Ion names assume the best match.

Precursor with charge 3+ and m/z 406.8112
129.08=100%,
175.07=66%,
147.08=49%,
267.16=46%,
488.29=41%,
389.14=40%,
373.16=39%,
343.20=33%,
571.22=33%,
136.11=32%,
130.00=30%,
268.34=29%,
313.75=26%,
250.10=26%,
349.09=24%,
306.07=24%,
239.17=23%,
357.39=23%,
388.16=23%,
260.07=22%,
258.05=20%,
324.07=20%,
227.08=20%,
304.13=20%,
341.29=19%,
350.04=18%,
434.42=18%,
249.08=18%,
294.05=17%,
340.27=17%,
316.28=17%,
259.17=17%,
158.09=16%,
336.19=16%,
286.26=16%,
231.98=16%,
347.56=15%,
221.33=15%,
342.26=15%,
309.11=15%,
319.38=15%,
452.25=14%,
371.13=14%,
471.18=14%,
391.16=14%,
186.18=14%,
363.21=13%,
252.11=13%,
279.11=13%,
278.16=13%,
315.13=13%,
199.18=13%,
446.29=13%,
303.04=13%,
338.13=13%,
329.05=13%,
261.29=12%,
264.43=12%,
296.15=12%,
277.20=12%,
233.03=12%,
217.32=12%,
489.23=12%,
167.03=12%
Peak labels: y1 = 175.07, y2 = 304.13, y3 = 471.18, b2 = 267.16, b3 = 324.07, b4 = 452.25, y3-H3PO4 = 373.16
Possible peptides:
1. HEGKT[Phospho]DS[Phospho]ER (99%)
Modifications: phosphorylation on T5 and phosphorylation on S7; Calculated monoisotopic mass: 1217.4115 Da; Mass error: +0.2 ppm; Matched intensity: 16%; Protein: Band 4.1-like protein 3 (Epb41l3, Q9WV92); Protein's organism: Mus musculus; Measured neutral mass: 1217.412 Da; Order not fixed by the main ion series: H1-E2, T5-D6

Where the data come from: Species of origin: Mus musculus. Data acquired on Orbitrap Fusion Lumos. Fragment tolerance: 0.5 m/z.